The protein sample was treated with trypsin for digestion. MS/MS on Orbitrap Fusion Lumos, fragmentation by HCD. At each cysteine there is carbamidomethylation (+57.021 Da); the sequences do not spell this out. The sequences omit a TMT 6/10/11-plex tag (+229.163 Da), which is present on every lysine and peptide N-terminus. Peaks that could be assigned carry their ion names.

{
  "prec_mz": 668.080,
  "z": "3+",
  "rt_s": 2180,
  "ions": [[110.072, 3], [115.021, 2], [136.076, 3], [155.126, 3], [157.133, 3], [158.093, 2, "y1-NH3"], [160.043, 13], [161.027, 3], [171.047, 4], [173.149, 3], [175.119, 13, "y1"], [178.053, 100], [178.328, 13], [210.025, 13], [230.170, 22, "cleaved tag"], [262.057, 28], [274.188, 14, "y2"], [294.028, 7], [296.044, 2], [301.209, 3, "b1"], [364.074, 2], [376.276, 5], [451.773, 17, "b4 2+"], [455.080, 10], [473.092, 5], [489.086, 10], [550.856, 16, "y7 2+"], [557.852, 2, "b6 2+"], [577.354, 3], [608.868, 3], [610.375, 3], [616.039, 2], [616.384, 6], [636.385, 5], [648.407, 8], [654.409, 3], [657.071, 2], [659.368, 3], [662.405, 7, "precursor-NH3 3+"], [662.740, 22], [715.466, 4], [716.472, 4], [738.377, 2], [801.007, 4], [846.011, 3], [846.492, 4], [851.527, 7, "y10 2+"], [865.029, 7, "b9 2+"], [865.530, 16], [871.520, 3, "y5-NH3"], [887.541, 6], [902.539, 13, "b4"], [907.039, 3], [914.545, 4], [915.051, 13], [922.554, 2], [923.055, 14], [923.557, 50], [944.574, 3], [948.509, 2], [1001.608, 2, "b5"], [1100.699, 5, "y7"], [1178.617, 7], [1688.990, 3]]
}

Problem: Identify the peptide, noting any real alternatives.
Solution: AKEDVLQKEVR (99%)

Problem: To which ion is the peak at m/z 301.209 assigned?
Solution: What appears at m/z 301.209 is b1, namely the first residue (A), charge 1+.